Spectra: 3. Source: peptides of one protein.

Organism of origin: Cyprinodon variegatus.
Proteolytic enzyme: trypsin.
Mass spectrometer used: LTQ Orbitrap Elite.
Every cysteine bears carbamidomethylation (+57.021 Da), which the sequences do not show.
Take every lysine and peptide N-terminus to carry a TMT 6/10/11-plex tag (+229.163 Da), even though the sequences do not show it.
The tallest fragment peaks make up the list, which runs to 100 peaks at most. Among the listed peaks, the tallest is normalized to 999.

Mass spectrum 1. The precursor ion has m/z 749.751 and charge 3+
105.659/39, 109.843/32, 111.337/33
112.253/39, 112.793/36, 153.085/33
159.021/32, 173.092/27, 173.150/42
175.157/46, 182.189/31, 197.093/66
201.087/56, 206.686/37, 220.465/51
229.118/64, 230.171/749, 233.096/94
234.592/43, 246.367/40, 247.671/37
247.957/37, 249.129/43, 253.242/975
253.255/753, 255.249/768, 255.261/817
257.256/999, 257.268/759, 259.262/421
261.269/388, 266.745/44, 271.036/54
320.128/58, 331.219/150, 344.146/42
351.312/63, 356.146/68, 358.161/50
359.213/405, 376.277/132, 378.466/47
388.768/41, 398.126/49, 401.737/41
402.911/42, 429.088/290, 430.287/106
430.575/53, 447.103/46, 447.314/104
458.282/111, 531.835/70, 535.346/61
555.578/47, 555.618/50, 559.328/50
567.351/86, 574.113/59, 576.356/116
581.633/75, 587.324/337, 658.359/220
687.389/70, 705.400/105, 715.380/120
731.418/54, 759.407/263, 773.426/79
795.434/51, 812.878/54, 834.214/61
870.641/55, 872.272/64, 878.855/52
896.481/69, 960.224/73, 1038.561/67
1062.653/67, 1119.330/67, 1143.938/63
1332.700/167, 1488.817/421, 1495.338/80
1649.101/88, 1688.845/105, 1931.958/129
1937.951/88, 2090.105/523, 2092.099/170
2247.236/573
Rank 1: EVEATPEEAKEEAK (confidence 99%)
Assignments: tag ion = 230.171, precursor+ = 2247.236, y9+ = 1488.817, b1+ = 359.213, b3+ = 587.324, b5+ = 759.407, b4+ = 658.359, a1+ = 331.219, y1+ = 376.277, y3+ = 576.356, b2+ = 458.282, a2+ = 430.287, y4+ = 705.400, y2+ = 447.314, y6++ = 567.351, y5++ = 531.835, y4-H2O+ = 687.389, y5+ = 1062.653, a5+ = 731.418, a3+ = 559.328

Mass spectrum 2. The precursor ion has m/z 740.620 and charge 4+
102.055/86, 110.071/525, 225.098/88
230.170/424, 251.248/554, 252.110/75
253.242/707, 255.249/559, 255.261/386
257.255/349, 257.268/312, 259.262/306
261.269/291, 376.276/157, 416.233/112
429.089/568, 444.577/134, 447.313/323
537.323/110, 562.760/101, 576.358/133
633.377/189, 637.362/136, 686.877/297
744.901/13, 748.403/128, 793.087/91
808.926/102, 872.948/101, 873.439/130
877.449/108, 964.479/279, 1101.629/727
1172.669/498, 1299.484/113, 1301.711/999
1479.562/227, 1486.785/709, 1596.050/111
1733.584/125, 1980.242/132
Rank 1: AKENAEAEANEENHSEN[Deamidated]GEAK (confidence 99%)
Assignments: b8+ = 1301.711, b6+ = 1101.629, b10+ = 1486.785, imm(H) = 110.071, b7+ = 1172.669, tag ion = 230.170, y2+ = 447.313, b9++ = 686.877, y7+ = 964.479, y4+ = 633.377, y1+ = 376.276, y3+ = 576.358, y5+ = 748.403, y6+ = 877.449, b12++ = 872.948, int. HS = 225.098, imm(E) = 102.055, int. NH = 252.110

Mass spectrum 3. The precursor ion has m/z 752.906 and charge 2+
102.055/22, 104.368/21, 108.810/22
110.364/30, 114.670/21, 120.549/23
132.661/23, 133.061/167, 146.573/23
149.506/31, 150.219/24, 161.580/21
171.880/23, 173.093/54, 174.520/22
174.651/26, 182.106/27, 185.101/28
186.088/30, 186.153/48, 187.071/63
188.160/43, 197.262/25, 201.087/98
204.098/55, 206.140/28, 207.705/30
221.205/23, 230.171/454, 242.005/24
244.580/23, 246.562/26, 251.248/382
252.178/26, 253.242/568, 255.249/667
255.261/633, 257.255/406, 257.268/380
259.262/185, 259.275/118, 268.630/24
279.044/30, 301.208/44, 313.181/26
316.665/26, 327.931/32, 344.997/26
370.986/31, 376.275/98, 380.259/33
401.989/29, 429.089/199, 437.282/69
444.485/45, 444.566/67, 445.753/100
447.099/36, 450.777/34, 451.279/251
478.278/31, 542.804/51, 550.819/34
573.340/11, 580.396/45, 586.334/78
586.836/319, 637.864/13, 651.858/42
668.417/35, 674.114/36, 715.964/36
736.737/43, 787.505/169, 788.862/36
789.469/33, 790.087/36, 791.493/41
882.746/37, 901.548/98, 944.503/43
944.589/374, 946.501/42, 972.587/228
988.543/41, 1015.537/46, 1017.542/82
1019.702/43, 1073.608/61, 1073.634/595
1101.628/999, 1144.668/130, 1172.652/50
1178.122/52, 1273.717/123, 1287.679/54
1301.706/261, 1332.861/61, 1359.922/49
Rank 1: AKENAEAEAN (confidence 99%)
Assignments: b6+ = 1101.628, a6+ = 1073.634, tag ion = 230.171, a5+ = 944.589, b7++ = 586.836, b8+ = 1301.706, b5+ = 972.587, b3+ = 787.505, y1+ = 133.061, a8+ = 1273.717, b4+ = 901.548, y2-NH3+ = 187.071, y2+ = 204.098, b6-NH3++ = 542.804, b1+ = 301.208, b5-NH3++ = 478.278, y2-H2O+ = 186.088, imm(E) = 102.055

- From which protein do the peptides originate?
  High mobility group nucleosomal binding domain 7 (A0A3Q2GDD8).

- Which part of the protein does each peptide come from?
  AKENAEAEAN (53-62), AKENAEAEANEENHSENGEAK (53-73), EVEATPEEAKEEAK (76-89).

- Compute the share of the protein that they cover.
  That is 35 of 91 residues, so 38%.